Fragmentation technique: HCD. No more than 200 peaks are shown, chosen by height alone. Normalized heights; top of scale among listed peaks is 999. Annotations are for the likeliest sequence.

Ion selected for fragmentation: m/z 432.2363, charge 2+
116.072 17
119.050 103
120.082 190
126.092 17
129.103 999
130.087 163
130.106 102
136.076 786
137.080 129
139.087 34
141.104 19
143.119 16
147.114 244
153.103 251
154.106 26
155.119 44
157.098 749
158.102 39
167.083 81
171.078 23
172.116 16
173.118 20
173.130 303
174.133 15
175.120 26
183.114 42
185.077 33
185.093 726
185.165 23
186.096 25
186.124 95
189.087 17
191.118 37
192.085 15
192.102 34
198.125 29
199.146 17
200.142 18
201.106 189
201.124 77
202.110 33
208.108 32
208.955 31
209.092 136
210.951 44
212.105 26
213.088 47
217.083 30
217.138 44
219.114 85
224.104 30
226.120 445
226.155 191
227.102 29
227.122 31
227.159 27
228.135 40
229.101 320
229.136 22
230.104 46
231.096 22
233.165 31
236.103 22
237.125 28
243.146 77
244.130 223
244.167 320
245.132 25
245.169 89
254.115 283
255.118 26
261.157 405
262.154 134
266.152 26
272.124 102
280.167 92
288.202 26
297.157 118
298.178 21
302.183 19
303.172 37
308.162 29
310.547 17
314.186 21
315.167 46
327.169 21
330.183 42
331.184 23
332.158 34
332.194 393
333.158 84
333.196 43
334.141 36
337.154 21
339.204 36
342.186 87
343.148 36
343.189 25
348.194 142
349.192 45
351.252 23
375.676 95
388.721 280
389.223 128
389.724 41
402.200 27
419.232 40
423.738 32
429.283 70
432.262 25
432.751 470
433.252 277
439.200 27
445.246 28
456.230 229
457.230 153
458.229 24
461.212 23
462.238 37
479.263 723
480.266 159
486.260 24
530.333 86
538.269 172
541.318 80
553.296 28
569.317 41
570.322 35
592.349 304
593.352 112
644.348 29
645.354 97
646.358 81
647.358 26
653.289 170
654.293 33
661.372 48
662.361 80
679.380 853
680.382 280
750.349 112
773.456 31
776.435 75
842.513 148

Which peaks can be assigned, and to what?
147.11: y1 +K
261.16: y2 +N
332.19: y3 +A
479.26: y4 +F
592.35: y5 +L
679.38: y6 +S
776.44: y7 +P
388.72: y7++
185.09: b2 +SP
272.12: b3 +S
129.10: y1-H2O
130.09: y1-NH3
243.15: y2-H2O
314.19: y3-H2O
315.17: y3-NH3
462.24: y4-NH3
661.37: y6-H2O
167.08: b2-H2O
254.12: b3-H2O
157.10: a2
244.13: a3
173.13: internal SL-CO
183.11: internal SL-H2O
191.12: internal FA-CO
201.12: internal SL
219.11: internal FA
280.17: internal PSL-H2O
298.18: internal PSL
330.18: internal SLF-H2O
333.16: internal FAN
348.19: internal SLF
419.23: internal SLFA
445.25: internal PSLF
120.08: F immonium
130.11: y1-H2O M+1
158.10: a2 M+1
174.13: internal SL-CO M+1
186.10: b2 M+1
245.13: a3 M+1
255.12: b3-H2O M+1
333.20: y3 M+1
389.22: y7++ M+1
389.72: y7++ M+2
480.27: y4 M+1
593.35: y5 M+1
680.38: y6 M+1

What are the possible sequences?
SPSLFANK
Conf.: firm, 99%

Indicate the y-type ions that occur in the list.
y1, y2, y3, y4, y5, y6 and y7.